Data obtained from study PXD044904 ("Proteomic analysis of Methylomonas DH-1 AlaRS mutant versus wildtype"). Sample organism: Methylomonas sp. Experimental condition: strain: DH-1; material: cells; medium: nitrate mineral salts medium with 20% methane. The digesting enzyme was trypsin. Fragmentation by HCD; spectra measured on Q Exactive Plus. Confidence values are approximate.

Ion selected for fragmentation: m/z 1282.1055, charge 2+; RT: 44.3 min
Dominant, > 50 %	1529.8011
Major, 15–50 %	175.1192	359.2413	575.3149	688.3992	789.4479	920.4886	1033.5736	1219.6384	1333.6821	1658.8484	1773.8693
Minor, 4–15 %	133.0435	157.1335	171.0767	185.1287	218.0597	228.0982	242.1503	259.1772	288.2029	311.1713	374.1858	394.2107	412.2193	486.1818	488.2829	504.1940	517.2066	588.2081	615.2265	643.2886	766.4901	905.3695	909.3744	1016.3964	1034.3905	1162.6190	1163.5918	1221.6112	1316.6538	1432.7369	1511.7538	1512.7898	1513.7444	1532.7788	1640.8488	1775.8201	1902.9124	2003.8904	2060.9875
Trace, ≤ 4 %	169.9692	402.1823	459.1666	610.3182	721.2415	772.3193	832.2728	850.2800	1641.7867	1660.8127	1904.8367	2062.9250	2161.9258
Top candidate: ALGC[Carbamidomethyl]TGTEDEPVNGELMTLSEALR [confident]
Modifications: carbamidomethylation on C4
Chemical formula: C105H175N29O41S2
Theoretical neutral mass: 2562.1942 Da
Error: +0.9 ppm
Explained intensity: 76%
Marked peaks:
m/z 133.0435: Imm-C(cam)
m/z 157.1335: a2
m/z 175.1192: y1
m/z 185.1287: b2
m/z 218.0597: internal-GC[Carbamidomethyl]
m/z 242.1503: b3
m/z 288.2029: y2
m/z 311.1713: internal-PVN
m/z 359.2413: y3
m/z 374.1858: a4
m/z 402.1823: b4
m/z 488.2829: y4
m/z 575.3149: y5
m/z 610.3182: internal-PVNGEL
m/z 643.2886: b7-H2O
m/z 688.3992: y6
m/z 789.4479: y7
m/z 905.3695: b9
m/z 920.4886: y8
m/z 1016.3964: b10-H2O
m/z 1033.5736: y9
m/z 1162.6190: y10
m/z 1219.6384: y11
m/z 1316.6538: y12-NH3
m/z 1333.6821: y12
m/z 1432.7369: y13
m/z 1529.8011: y14
m/z 1658.8484: y15
m/z 1773.8693: y16
m/z 1902.9124: y17
m/z 2060.9875: y19